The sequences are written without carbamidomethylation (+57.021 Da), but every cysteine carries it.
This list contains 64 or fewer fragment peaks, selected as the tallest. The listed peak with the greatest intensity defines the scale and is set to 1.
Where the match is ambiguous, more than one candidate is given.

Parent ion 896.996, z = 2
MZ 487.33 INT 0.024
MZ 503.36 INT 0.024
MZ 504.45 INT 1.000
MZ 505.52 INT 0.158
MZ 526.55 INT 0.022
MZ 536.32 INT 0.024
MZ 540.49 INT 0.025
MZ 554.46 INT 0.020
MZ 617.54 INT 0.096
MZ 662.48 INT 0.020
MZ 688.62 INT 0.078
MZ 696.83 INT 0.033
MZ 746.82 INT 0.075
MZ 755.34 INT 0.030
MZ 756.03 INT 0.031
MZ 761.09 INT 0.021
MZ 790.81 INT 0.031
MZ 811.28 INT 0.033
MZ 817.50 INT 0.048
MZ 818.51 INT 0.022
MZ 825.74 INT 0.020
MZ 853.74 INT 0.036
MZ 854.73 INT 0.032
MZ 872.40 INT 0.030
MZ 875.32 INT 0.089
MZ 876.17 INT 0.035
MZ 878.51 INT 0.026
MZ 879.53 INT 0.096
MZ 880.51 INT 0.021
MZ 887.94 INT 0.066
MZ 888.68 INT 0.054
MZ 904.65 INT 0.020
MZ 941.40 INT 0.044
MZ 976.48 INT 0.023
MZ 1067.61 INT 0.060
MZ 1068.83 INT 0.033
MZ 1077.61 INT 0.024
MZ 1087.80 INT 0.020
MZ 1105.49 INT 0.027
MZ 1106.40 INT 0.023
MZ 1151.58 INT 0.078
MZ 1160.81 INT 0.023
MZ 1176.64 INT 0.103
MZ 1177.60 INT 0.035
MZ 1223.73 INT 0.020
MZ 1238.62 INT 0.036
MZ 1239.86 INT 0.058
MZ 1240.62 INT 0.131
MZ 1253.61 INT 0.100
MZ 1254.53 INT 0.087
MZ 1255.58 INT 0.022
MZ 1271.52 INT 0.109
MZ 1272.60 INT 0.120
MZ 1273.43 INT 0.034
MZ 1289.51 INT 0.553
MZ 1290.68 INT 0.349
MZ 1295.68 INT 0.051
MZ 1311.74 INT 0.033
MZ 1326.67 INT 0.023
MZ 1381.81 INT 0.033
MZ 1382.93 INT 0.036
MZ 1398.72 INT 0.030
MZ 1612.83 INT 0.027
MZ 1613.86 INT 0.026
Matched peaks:
- 504.45: y4
- 617.54: y5 +I
- 688.62: y6 +A
- 817.50: y7 +E
- 904.65: y8 +S
- 1067.61: y9 +Y
- 1253.61: y11 +GE
- 1381.81: y12 +Q
- 540.49: b5
- 976.48: b9
- 1105.49: b10 +E
- 1176.64: b11 +A
- 1289.51: b12 +I
- 1612.83: b15 +PIL
- 487.33: y4-NH3
- 872.40: b8-NH3
- 1271.52: b12-H2O
- 1272.60: b12-NH3
- 1077.61: a10
- 505.52: y4 iso1
- 818.51: y7 iso1
- 1106.40: b10 iso1
- 1177.60: b11 iso1
- 1254.53: y11 iso1
- 1273.43: b12-NH3 iso1
- 1290.68: b12 iso1
- 1613.86: b15 iso1
Peptide: VLAQQGEYSEAIPILR(+6.02), 99%
Mods: a heavy SILAC label on R16
Theoretical neutral mass: 1791.9826 Da
Explained intensity: 69%
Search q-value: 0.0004
Taxon: Mus musculus
Precursor neutral mass: 1791.977 Da
Stretches of unproven order: V1-Q4, G6-E7, P13-L15

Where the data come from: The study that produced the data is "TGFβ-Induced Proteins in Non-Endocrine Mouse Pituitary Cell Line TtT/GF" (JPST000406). The sample under study is from Mus musculus. The sample: strain: TtT/GF; material: cultured cells; silac mix: vehicle (light) and TGFβ (heavy); fraction: fraction 4. The proteins underwent trypsin digestion. The peptides were measured on LTQ Orbitrap. Fragment tolerance: 0.5 m/z.